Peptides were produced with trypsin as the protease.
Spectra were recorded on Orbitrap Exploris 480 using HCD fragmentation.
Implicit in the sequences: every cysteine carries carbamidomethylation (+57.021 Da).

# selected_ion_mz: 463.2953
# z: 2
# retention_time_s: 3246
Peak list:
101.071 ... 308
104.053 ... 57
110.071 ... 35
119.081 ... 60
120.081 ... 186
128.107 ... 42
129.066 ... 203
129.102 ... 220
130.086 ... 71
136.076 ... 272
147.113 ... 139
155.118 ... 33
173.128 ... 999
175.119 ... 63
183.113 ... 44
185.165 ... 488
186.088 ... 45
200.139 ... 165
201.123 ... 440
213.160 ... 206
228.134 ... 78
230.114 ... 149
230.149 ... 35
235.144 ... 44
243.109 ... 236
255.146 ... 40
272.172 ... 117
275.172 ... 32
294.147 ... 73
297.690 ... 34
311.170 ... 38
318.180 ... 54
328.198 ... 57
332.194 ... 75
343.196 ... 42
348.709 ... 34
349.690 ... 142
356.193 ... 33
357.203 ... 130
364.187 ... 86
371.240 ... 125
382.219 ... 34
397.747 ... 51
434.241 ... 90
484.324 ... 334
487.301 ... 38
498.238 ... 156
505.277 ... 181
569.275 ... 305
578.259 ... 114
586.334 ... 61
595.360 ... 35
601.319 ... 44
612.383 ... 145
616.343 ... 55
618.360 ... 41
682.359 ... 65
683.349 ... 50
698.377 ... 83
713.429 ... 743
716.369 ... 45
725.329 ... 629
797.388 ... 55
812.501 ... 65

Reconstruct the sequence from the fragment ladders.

Given a precursor m/z of 463.2953 and a charge of 2+, the neutral mass equals 924.576 Da.

Reading the y ions from the C-terminus, with water plus a proton (19.018) as the start:
y1 175.119: +156.101 = R
y2 272.172: +97.053 = P
y3 371.240: +99.068 = V
y4 484.324: +113.084 = L/I
y5 612.383: +128.059 = Q
y6 713.429: +101.046 = T
y7 812.501: +99.072 = V
Delta mass, final y ion to intact peptide (MH+): 113.08 = L/I

The matched peptide reads LVTQIVPR and has a calculated mass of 924.576 Da. The steps do not tell L from I, so the letters chosen there are not shown by the ladders.

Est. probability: 99%
Fragment ions: 175.12 = y1, 272.17 = y2, 371.24 = y3, 484.32 = y4, 612.38 = y5, 713.43 = y6, 812.50 = y7, 213.16 = b2, 255.15 = y2-NH3, 595.36 = y5-NH3, 348.71 = y6-NH3 2+, 397.75 = y7-H2O 2+, 185.17 = a2, 343.20 = int. TQI, 101.07 = immonium Q
Probable second peptide in the scan: GANIAGFM[+15.9949]K, 2+, precursor 462.73. Ions: 129.07 = b2, 147.11 = y1, 243.11 = b3, 294.15 = y2, 356.19 = b4, 498.24 = y4, 569.28 = y5, 682.36 = y6